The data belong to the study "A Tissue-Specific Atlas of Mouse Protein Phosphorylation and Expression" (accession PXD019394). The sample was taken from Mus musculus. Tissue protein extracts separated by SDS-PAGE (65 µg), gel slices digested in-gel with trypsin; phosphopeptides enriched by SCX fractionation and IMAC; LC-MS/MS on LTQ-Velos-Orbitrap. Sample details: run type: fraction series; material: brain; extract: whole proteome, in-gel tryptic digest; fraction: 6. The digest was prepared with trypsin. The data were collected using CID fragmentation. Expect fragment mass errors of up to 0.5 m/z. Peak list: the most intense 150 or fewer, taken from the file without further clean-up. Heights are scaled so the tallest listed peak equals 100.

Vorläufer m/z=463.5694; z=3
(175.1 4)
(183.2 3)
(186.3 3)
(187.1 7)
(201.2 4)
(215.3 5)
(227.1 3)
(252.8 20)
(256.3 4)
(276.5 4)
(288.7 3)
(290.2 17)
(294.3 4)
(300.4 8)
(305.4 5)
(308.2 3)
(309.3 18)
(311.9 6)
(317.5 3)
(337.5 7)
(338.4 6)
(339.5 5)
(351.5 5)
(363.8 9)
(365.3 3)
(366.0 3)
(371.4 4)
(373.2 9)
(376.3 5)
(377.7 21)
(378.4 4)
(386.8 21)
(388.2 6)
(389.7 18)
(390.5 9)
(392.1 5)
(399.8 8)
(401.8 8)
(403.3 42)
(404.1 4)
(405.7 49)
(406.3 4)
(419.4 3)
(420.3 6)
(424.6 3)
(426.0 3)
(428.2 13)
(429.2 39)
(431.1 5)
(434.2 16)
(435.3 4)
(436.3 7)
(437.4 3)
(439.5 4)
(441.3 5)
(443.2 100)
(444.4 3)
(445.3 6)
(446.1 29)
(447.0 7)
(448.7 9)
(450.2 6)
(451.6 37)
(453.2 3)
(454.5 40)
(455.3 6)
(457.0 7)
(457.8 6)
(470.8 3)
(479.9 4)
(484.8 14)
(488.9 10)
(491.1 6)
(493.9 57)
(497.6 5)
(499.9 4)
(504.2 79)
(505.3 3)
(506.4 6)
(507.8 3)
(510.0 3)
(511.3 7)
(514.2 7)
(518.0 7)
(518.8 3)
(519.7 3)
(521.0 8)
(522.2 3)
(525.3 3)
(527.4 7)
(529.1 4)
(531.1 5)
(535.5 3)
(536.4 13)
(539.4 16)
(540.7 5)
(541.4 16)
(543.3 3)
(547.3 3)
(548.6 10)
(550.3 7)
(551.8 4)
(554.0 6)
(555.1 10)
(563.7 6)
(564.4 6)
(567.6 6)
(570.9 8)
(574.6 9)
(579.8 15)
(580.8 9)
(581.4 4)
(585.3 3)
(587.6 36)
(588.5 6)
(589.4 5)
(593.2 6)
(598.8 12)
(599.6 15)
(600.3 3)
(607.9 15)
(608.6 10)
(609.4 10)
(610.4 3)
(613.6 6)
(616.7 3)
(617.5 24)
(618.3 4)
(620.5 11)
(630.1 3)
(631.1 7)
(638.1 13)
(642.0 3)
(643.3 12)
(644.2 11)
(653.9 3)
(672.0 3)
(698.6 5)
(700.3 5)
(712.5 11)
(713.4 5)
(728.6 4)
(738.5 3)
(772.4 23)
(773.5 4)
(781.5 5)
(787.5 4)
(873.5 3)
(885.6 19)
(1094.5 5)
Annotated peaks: 175.1 is y1, 252.8 is y4++, 290.2 is y2, 294.3 is b3, 300.4 is y5-H2O++, 309.3 is y5++, 377.7 is b6-H2O++, 386.8 is b6++, 403.3 is y3, 443.2 is b7++, 484.8 is b8-H2O++, 493.9 is b8++, 504.2 is y4, 505.3 is y4 iso1, 539.4 is y8-H2O++, 541.4 is b9-H2O++, 548.6 is y8++, 607.9 is b10++ or y9-H2O++, 617.5 is y5, 618.3 is y5 iso1, 643.3 is b5, 772.4 is b6, 773.5 is b6 iso1, 885.6 is b7
Proposed peptides:
- GVHYWELTIDR: 99%
Molecular formula: C64H93N17O18
Calculated monoisotopic mass: 1387.6884 Da
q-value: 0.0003
Protein: E3 ubiquitin-protein ligase TRIM9 (Trim9, Q8C7M3)
Protein positions: 673-683
Measured neutral mass: 1387.686 Da